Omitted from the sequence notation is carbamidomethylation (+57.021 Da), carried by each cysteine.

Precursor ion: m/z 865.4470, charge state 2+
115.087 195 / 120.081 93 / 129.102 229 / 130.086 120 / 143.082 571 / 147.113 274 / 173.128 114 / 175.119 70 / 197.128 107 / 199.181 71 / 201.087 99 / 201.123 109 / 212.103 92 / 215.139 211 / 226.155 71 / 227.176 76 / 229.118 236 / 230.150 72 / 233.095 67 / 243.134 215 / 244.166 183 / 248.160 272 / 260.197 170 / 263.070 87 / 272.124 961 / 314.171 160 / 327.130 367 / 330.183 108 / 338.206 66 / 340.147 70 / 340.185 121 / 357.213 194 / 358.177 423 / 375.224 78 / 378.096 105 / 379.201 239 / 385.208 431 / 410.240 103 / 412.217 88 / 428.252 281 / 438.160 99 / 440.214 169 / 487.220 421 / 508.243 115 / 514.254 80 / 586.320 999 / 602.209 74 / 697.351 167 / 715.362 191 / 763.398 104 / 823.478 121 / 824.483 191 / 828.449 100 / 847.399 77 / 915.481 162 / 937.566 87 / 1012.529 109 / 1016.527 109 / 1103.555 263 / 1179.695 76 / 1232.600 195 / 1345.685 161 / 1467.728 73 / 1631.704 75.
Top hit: AAEILESTSIEPNDIK (99%)
Mods: none
Error: +0.7 ppm
Backbone bonds with an ion: 13 of 15
Measured neutral mass: 1728.879 Da
Explained peaks: y5 586.320, b3 272.124, b2 143.082, b4 385.208, int PND 327.130, y1 147.113, y10 1103.555, int DI 229.118, y1-H2O 129.102, int EI 243.134, int EI-CO 215.139, a2 115.087, y11 1232.600, y3-H2O 357.213, y6 715.362, y2 260.197, int PNDI 440.214, y6-H2O 697.351, y8 915.481, y12 1345.685, int AEI 314.171, int IEP 340.185, y1-NH3 130.086, int SI-CO 173.128, int SI 201.123, y9 1016.527, y7 828.449, int AE 201.087, int PN 212.103, y3 375.224, int IL 227.176, int IL-CO 199.181

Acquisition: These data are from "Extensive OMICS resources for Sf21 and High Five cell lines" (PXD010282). The study's record names Spodoptera frugiperda and Trichoplusia ni. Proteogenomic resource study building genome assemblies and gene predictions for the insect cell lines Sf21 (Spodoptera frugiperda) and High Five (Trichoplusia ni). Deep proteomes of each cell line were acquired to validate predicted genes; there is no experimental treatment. Recorded for this sample: strain: Sf21; material: cells; extract: tryptic peptides, high pH reversed-phase prefractionated; method: MaxQuant Andromeda peak list, HCD FTMS. enzyme=trypsin. Fragment peaks have been charge-reduced to 1+ wherever their charge could be determined.